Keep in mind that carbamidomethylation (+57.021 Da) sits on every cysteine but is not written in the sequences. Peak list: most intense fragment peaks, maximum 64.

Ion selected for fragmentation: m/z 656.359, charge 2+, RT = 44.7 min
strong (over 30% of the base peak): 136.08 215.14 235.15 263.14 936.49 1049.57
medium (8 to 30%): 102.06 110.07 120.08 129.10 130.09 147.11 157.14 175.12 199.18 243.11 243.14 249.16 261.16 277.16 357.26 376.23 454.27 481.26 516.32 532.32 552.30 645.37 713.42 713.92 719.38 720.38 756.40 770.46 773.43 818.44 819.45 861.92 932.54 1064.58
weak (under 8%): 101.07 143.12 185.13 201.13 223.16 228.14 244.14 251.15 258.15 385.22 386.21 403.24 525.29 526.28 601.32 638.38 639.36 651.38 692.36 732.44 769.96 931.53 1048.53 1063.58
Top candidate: YVLYQELQQK
Conf.: near certain
Calculated monoisotopic mass: 1310.6871 Da | Bonds covered: 7 of 9 | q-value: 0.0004 | Protein's organism: Carnobacterium maltaromaticum | Neutral mass: 1310.703 Da
Fragment ions:
147.11 → y1
403.24 → y3
516.32 → y4
645.37 → y5
773.43 → y6
936.49 → y7
1049.57 → y8
525.29 → y8(2+)
263.14 → b2
376.23 → b3
129.10 → y1-H2O
130.09 → y1-NH3
258.15 → y2-NH3
385.22 → y3-H2O
386.21 → y3-NH3
756.40 → y6-NH3
235.15 → a2
215.14 → internal EL-CO
243.14 → internal EL
249.16 → internal LY-CO
277.16 → internal LY
101.07 → immonium Q
102.06 → immonium E
136.08 → immonium Y

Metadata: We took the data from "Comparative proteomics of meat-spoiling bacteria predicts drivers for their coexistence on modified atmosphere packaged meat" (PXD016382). The sample: material: bacterial cells; medium: meat simulation medium; time: exponential growth phase. The peptides result from digestion with trypsin. These are HCD spectra acquired on Q Exactive HF-X.